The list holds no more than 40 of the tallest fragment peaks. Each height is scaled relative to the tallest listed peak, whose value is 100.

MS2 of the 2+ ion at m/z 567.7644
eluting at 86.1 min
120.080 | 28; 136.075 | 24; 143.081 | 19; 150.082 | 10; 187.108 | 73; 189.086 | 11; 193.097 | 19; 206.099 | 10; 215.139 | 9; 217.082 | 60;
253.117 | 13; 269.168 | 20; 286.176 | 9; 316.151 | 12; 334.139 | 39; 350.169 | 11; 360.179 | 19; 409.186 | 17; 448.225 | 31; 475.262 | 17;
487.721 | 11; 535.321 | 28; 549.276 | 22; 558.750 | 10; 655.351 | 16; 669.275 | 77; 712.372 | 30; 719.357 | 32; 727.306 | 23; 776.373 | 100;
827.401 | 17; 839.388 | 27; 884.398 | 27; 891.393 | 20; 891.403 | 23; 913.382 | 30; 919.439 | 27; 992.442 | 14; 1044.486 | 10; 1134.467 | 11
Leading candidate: AATDGPM[Oxidation]AQTR
Match probability: 99%
PTMs: oxidation on M7; Mass error: +0.6 ppm; Bonds covered: 5 of 10; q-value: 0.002; Protein match: Elongation factor Tu (tuf, A0A6N2SEV4); Position in protein: 109-119; Neutral mass: 1133.514 Da; Residues the ladder does not order: P6-M7, A8-R11
Labelled peaks: y4 (475.262), y6 +PM[Oxidation] (719.357), y6++ (360.179), y7 +G (776.373), y8 +D (891.403), y9 +T (992.442), b2 +AA (143.081), y6-CH4SO (655.351), y7-CH4SO (712.372), y8-CH4SO (827.401), y9-H2O++ (487.721), p-H2O++ (558.750)

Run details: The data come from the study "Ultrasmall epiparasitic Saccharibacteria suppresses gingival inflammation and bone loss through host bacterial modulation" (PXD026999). Organism: Schaalia odontolytica. Recorded for this sample: material: cell wall; medium: brain heart infusion (BHI) broth; time: 24 h growth; extract: mutanolysin-released cell wall proteins. Proteins were cut into peptides with trypsin. Instrument of acquisition: Orbitrap Fusion.